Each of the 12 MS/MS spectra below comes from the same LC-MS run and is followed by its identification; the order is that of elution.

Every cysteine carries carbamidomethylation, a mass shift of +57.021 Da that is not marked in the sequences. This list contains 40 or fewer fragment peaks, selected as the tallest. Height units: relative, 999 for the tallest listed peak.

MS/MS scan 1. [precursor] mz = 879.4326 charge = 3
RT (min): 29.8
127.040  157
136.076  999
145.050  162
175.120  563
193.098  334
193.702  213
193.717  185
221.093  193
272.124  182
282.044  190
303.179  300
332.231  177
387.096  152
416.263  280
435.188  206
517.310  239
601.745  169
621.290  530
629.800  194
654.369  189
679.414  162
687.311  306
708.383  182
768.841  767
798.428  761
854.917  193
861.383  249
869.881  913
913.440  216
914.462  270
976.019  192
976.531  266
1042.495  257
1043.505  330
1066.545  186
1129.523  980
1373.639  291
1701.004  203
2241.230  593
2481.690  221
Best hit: (+43.01)-VSLRNLRGYYNQSEDGSHTLQR [highly likely, 90%]
Share of listed intensity explained: 39%
Protein match: HLA class I histocompatibility antigen, C alpha chain (HLA-C, P10321)
Identified fragments:
ion	m/z
immonium Y	136.076
y10	1129.523
y7	798.428
y1	175.120
y9 13C	1043.505
y2	303.179
y3	416.263
y9	1042.495
y4	517.310
y8	913.440
y5	654.369

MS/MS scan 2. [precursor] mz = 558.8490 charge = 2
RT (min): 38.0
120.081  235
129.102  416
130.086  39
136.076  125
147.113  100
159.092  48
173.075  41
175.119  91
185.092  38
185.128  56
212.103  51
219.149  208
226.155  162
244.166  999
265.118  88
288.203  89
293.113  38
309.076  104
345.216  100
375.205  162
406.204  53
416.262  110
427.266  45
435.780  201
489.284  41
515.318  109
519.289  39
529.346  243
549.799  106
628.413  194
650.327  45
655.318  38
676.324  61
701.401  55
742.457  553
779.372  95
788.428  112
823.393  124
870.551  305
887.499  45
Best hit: FVKNVIAGIR [almost certain, 99%]
Share of listed intensity explained: 41%
Protein match: Collectin-10 (COLEC10, Q9Y6Z7)
Identified fragments:
ion	m/z
y7	742.457
y8	870.551
y5	529.346
immonium F	120.081
a2	219.149
y8^2	435.780
y6	628.413
y4	416.262
y1	175.119
y2	288.203
IA internal	185.128
y8-NH3^2	427.266
b4	489.284

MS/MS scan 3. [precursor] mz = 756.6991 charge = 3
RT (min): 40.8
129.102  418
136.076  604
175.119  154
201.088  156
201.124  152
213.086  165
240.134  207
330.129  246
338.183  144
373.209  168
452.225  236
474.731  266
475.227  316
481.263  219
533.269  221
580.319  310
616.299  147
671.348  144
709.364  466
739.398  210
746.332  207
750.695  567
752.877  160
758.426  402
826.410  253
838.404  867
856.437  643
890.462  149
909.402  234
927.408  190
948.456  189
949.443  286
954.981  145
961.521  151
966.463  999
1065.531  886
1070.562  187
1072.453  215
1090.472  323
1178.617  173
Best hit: ETEEKFYYIVQEEKNYR [almost certain, 99%]
Share of listed intensity explained: 73%
Protein match: Collectin-10 (COLEC10, Q9Y6Z7)
Identified fragments:
ion	m/z
y7	966.463
y8	1065.531
y6	838.404
immonium Y	136.076
precursor-H2O^3	750.695
y5	709.364
b8	1090.472
y7-NH3^2	475.227
y4	580.319
y7-NH3	949.443
y7-H2O^2	474.731
y12^2	826.410
y3	452.225
b7-H2O	909.402
y8^2	533.269
b8-H2O	1072.453
b6-H2O	746.332
b7	927.408
y7-H2O	948.456
y9	1178.617
b2-H2O	213.086
y11^2	752.877
y1	175.119
y13^2	890.462
y14^2	954.981
y2	338.183
y10^2	671.348

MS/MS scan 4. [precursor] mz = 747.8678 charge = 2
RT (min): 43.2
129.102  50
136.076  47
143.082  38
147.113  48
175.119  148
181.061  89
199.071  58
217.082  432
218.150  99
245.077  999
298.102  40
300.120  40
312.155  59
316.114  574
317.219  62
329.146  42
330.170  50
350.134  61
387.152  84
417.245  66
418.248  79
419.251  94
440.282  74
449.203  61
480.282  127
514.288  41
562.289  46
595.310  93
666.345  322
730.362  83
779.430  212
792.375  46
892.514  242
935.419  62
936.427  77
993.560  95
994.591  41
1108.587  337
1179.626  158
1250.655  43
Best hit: DEAAN(+0.98)TLIADYVAK [almost certain, 99%]
Share of listed intensity explained: 78%
Protein match: Collectin-10 (COLEC10, Q9Y6Z7)
Identified fragments:
ion	m/z
b2	245.077
b3	316.114
a2	217.082
y10	1108.587
y6	666.345
y8	892.514
y7	779.430
y11	1179.626
y4	480.282
y2	218.150
y9	993.560
y5	595.310
b4	387.152
y3	317.219
ADY internal	350.134
ADYV internal	449.203
y1-H2O	129.102
y1	147.113
immonium Y	136.076
y12	1250.655
b3-H2O	298.102
AA internal	143.082

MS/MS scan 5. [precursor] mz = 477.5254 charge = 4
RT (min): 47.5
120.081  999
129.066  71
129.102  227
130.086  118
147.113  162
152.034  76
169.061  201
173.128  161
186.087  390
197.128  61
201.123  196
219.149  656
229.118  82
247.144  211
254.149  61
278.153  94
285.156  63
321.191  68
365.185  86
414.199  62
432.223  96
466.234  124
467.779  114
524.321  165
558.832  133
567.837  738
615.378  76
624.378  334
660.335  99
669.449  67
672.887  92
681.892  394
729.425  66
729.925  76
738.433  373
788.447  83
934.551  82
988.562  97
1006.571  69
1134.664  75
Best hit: FVGQLDISIARLKTSMK [almost certain, 99%]
Share of listed intensity explained: 88%
Protein match: Collectin-10 (COLEC10, Q9Y6Z7)
Identified fragments:
ion	m/z
immonium F	120.081
y10^2	567.837
a2	219.149
y12^2	681.892
GQ internal	186.087
y13^2	738.433
y11^2	624.378
y1-H2O	129.102
b2	247.144
IS internal	201.123
y9^2	524.321
y1	147.113
IS-CO internal	173.128
y10-H2O^2	558.832
y4	466.234
y1-NH3	130.086
y8^2	467.779
b6	660.335
b4	432.223
y2	278.153
y12-H2O^2	672.887
y3	365.185
y8	934.551
LD internal	229.118
y13-NH3^2	729.925
y11-H2O^2	615.378
y10	1134.664
y13-H2O^2	729.425
VGQ internal	285.156
GQLD internal	414.199

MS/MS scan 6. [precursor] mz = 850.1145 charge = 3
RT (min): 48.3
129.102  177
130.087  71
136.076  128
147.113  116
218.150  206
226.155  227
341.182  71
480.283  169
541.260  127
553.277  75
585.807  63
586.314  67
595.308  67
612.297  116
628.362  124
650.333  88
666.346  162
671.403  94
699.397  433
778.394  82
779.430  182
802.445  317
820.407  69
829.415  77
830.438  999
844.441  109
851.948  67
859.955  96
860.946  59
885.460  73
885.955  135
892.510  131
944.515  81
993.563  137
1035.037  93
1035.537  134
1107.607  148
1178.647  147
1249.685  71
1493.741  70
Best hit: IRGGMLAMPKDEAANTLIADYVAK [almost certain, 99%]
Share of listed intensity explained: 94%
Protein match: Collectin-10 (COLEC10, Q9Y6Z7)
Identified fragments:
ion	m/z
b8	830.438
b7	699.397
a8	802.445
PK internal	226.155
y2	218.150
y7	779.430
y1-H2O	129.102
y4	480.283
y6	666.346
y10	1107.607
y11	1178.647
y9	993.563
b17^2 13C	885.955
b20^2 13C	1035.537
y8	892.510
immonium Y	136.076
PKDEA internal	541.260
b6	628.362
PKDEAA internal	612.297
y1	147.113
precursor-NH3^3	844.441
y16^2	859.955
a7	671.403
b20^2	1035.037
b12^2	650.333
b15^2	778.394
b17^2	885.460
PKD internal	341.182
y12	1249.685
y1-NH3	130.087
y14	1493.741
b16-NH3^2	820.407
y5	595.308
b11^2 13C	586.314
b11^2	585.807

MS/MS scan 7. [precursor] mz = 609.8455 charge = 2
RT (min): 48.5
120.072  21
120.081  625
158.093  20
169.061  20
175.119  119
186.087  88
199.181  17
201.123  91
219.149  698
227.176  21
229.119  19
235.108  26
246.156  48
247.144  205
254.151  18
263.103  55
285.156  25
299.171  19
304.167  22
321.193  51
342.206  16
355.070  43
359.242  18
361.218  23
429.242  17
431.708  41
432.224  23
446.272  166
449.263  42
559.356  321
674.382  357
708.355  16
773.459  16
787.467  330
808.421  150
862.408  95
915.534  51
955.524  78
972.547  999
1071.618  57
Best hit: FVGQLDISIAR [almost certain, 99%]
Share of listed intensity explained: 88%
Protein match: Collectin-10 (COLEC10, Q9Y6Z7)
Identified fragments:
ion	m/z
y9	972.547
a2	219.149
immonium F	120.081
y6	674.382
y7	787.467
y5	559.356
b2	247.144
y4	446.272
y1	175.119
IS internal	201.123
GQ internal	186.087
b9-H2O	955.524
y10	1071.618
y8	915.534
y2	246.156
y8-H2O^2	449.263
VGQ internal	285.156
b4	432.224
b3	304.167
y1-NH3	158.093
GQL internal	299.171
LD internal	229.119
y3	359.242
y4-NH3	429.242

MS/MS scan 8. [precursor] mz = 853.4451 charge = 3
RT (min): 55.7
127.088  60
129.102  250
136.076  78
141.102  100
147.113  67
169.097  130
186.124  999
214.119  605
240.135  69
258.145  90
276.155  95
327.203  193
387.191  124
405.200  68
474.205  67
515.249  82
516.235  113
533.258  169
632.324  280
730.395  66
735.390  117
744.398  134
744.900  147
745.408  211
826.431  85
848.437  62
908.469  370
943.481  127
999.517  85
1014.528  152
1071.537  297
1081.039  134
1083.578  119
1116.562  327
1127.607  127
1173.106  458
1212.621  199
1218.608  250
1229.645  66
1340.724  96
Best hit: NVIAGIRETEEKFYYIVQEEK [almost certain, 99%]
Share of listed intensity explained: 84%
Protein match: Collectin-10 (COLEC10, Q9Y6Z7)
Identified fragments:
ion	m/z
a2	186.124
b2	214.119
y19^2	1173.106
y7	908.469
y18^2	1116.562
y8	1071.537
y5	632.324
y9	1218.608
y1-H2O	129.102
y6	745.408
b11	1212.621
b3	327.203
y4	533.258
b13^2 13C	744.900
y17^2	1081.039
b13^2	744.398
y3-H2O	387.191
b10	1083.578
b13-H2O^2	735.390
y4-NH3	516.235
b12	1340.724
y2	276.155
y2-H2O	258.145
y4-H2O	515.249
immonium Y	136.076
y3	405.200
y1	147.113
FYY internal	474.205

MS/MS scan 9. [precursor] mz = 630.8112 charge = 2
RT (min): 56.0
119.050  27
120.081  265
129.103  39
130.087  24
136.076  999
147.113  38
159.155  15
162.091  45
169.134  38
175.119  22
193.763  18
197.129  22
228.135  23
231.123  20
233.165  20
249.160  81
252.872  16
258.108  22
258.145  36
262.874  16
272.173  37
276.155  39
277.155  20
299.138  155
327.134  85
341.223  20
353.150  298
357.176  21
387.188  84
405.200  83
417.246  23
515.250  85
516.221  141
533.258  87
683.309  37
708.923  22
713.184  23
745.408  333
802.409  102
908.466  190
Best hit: (+42.01)-FYYIVQEEK [almost certain, 99%]
Share of listed intensity explained: 83%
Protein match: Collectin-10 (COLEC10, Q9Y6Z7)
Identified fragments:
ion	m/z
immonium Y	136.076
y6	745.408
b2	353.150
immonium F	120.081
y7	908.466
YY-CO internal	299.138
y4	533.258
YY internal	327.134
y4-H2O	515.250
y3-H2O	387.188
y3	405.200
YI-CO internal	249.160
a1	162.091
y2	276.155
y1-H2O	129.103
y1	147.113
y2-H2O	258.145
y1-NH3	130.087
VQ internal	228.135
QE internal	258.108
VQE internal	357.176
YI internal	277.155

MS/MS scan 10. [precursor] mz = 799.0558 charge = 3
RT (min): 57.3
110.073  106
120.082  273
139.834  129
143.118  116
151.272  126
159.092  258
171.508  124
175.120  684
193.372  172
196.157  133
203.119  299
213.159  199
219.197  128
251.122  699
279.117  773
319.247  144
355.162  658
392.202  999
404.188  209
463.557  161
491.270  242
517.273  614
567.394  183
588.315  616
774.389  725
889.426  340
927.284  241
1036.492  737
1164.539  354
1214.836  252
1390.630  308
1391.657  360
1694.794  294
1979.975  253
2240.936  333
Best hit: FMLVLASNQPEQFDWAINDR selected as M+1 [highly likely, 85%]
Share of listed intensity explained: 71%
Protein match: ATPase family AAA domain-containing protein 3A (ATAD3A, Q9NVI7)
Identified fragments:
ion	m/z
b3	392.202
b2	279.117
y8	1036.492
y6	774.389
a2	251.122
y1	175.120
QPE internal	355.162
y5	588.315
y4	517.273
y9	1164.539
y7	889.426
y11	1390.630
immonium F	120.082
immonium W	159.092
b4	491.270
y3	404.188
LV internal	213.159

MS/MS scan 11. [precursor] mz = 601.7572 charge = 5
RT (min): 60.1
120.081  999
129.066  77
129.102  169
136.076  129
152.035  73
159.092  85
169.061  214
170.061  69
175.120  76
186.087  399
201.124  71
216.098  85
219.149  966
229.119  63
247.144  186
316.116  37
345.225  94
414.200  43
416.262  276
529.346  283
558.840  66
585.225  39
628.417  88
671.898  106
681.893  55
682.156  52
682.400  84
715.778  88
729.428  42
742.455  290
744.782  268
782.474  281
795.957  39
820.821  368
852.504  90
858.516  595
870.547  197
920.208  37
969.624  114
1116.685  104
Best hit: FVGQLDISIARLKTSMKFVKNVIAGIR [almost certain, 99%]
Share of listed intensity explained: 82%
Protein match: Collectin-10 (COLEC10, Q9Y6Z7)
Identified fragments:
ion	m/z
immonium F	120.081
a2	219.149
y23^3	858.516
GQ internal	186.087
y22^3	820.821
y7	742.455
y5	529.346
y21^3	782.474
y4	416.262
y20^3	744.782
y8	870.547
b2	247.144
y9	969.624
y10	1116.685
y3	345.225
y19^3	715.778
y6	628.417
AG internal	129.066
y1	175.120
IS internal	201.124
y10^2	558.840
LD internal	229.119
GQLD internal	414.200
y25^3	920.208

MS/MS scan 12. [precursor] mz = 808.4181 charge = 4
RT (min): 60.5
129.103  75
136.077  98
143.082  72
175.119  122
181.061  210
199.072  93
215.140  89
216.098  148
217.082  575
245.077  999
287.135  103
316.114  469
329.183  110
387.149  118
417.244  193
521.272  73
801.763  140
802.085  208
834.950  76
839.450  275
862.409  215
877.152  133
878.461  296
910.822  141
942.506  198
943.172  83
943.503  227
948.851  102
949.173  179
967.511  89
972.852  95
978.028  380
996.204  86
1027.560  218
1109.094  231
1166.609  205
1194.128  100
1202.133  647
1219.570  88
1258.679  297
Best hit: DEAANTLIADYVAKSGFFRVFIGVNDLER [almost certain, 99%]
Share of listed intensity explained: 79%
Protein match: Collectin-10 (COLEC10, Q9Y6Z7)
Identified fragments:
ion	m/z
b2	245.077
y21^2	1202.133
a2	217.082
b3	316.114
y17^2	978.028
y22^2	1258.679
y15^2	878.461
y22^3	839.450
y19^2	1109.094
y18^2	1027.560
y20^2	1166.609
y16^2	942.506
y3	417.244
NT internal	216.098
y24^3	910.822
y21^3	801.763
y23^3	877.152
y1	175.119
b4	387.149
NTL internal	329.183
y2-NH3	287.135
y25^3	948.851
immonium Y	136.077
TL internal	215.140
y27^3	996.204
y14^2	834.950
AA internal	143.082

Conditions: The specimen is from Homo sapiens. The protein sample was treated with trypsin for digestion. For these spectra the fragmentation method was HCD.